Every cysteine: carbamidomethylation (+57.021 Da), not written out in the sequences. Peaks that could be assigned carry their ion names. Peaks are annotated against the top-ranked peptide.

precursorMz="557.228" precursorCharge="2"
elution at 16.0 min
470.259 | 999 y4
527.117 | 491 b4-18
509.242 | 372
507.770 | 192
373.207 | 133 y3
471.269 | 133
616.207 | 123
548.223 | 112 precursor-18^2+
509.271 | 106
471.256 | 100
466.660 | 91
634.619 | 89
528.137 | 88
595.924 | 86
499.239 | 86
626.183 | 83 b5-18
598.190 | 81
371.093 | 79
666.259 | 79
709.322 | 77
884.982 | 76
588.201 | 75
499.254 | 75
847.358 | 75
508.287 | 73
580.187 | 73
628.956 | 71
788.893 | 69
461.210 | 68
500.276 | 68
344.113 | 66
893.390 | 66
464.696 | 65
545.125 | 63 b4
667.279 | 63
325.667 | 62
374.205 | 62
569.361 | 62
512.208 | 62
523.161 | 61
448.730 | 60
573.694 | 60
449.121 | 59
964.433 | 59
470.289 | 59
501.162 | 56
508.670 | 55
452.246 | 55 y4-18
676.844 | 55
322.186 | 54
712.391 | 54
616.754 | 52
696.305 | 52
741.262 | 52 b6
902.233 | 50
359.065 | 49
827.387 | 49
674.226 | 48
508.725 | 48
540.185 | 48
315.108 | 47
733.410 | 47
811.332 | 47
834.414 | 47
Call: EGDY[Phospho]VPPEK
Conf.: strong, 90%
Molecular formula: C46H69N10O20P
Explained intensity: 32%
Bond coverage: 3 of 8
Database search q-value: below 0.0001
Source protein: Pescadillo homolog (PES1, O00541)
Residues: 431-439
Organism: Homo sapiens
Observed mass: 1112.441 Da
Order taken from the database: E1-Y4, P7-K9

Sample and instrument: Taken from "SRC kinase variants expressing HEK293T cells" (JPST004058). The sample was sourced from Homo sapiens. Sample details: strain: HEK293T; material: cell lysate; extract: TiO2 phosphopeptide enrichment. Protein cleavage by trypsin.